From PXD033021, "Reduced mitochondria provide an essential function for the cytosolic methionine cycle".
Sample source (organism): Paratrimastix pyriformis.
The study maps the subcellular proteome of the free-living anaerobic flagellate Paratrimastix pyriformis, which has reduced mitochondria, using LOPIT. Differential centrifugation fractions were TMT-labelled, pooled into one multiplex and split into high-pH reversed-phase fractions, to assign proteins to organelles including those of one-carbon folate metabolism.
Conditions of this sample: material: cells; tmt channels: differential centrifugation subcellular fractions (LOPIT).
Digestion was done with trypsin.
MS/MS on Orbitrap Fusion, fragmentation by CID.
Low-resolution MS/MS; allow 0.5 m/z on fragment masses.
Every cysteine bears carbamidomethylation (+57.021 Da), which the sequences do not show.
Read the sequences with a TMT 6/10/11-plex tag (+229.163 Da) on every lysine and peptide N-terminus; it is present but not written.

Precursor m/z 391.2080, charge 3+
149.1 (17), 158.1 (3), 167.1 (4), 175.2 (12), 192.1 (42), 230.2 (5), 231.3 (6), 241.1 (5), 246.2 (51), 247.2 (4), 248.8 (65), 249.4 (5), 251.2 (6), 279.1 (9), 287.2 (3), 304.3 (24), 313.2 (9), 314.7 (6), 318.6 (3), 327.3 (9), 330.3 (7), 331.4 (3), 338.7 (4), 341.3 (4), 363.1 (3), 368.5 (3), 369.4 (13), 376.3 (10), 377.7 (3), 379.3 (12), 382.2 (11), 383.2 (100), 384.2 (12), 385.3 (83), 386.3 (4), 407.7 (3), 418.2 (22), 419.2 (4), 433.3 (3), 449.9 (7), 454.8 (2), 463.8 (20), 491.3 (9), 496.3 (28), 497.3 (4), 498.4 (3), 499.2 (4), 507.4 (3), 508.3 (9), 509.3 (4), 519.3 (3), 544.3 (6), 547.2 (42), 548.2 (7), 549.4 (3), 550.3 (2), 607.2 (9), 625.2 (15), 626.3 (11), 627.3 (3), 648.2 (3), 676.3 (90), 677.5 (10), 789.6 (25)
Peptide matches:
1. GMEELHAR, probability 0.99
Modifications: only the fixed ones
Calculated monoisotopic mass: 1170.6018 Da
Share of listed intensity explained: 73%
Backbone bonds with an ion: 7 of 7
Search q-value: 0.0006
From protein: E3 ubiquitin-protein ligase (PAPYR_5673, A0ABQ8UGX6)
Position in protein: 311-318
Residues the ladder does not order: none
Marked peaks:
149.1 17 unassigned
158.1 3 unassigned
167.1 4 unassigned
175.2 12 y1
192.1 42 y3^2+
230.2 5 unassigned
231.3 6 unassigned
241.1 5 unassigned
246.2 51 y2
247.2 4 unassigned
248.8 65 y4^2+
249.4 5 unassigned
251.2 6 unassigned
279.1 9 unassigned
287.2 3 b1
304.3 24 y5-18^2+
313.2 9 y5^2+
314.7 6 unassigned
318.6 3 unassigned
327.3 9 unassigned
330.3 7 unassigned
331.4 3 unassigned
338.7 4 unassigned
341.3 4 unassigned
363.1 3 unassigned
368.5 3 unassigned
369.4 13 unassigned
376.3 10 unassigned
377.7 3 y6^2+
379.3 12 unassigned
382.2 11 unassigned
383.2 100 y3
384.2 12 y3 13C
385.3 83 precursor-18^3+
386.3 4 unassigned
407.7 3 unassigned
418.2 22 b2
419.2 4 b2 13C
433.3 3 unassigned
449.9 7 unassigned
454.8 2 unassigned
463.8 20 b6^2+
491.3 9 unassigned
496.3 28 y4
497.3 4 y4 13C
498.4 3 unassigned
499.2 4 unassigned
507.4 3 unassigned
508.3 9 unassigned
509.3 4 unassigned
519.3 3 a3
544.3 6 unassigned
547.2 42 b3
548.2 7 b3 13C
549.4 3 unassigned
550.3 2 unassigned
607.2 9 unassigned
625.2 15 y5
626.3 11 unassigned
627.3 3 unassigned
648.2 3 unassigned
676.3 90 b4
677.5 10 unassigned
789.6 25 b5